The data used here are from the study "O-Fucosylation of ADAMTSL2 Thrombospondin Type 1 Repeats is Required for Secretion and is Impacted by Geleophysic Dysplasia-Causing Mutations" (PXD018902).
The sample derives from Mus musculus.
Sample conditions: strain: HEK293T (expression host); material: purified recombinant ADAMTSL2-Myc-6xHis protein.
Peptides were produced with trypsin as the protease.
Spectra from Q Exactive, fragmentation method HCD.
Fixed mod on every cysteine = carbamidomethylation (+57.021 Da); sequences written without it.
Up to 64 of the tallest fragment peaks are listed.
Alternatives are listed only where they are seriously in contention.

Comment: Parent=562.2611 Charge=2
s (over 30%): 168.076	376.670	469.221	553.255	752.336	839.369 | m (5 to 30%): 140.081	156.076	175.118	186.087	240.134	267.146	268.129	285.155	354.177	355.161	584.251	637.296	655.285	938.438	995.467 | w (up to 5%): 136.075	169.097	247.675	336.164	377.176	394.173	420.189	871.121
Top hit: QGVSPADMYR
Estimated probability: 0.99
PTMs: none
Molecular formula: C47H74N14O16S
Error: -4.6 ppm
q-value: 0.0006
Protein's organism: Mus musculus
Precursor neutral mass: 1122.508 Da
Annotated peaks: Y immonium 136.075 | b2-18 168.076 | internal PA 169.097 | y1 175.118 | b2 186.087 | b3-18 267.146 | b3-17 268.129 | b3 285.155 | b4-18 354.177 | b4-17 355.161 | y6^2 376.670 | y7^2 420.189 | y3 469.221 | precursor-18^2 553.255 | y4 584.251 | b7-18 637.296 | y5 655.285 | y6 752.336 | y7 839.369 | y8 938.438 | y9 995.467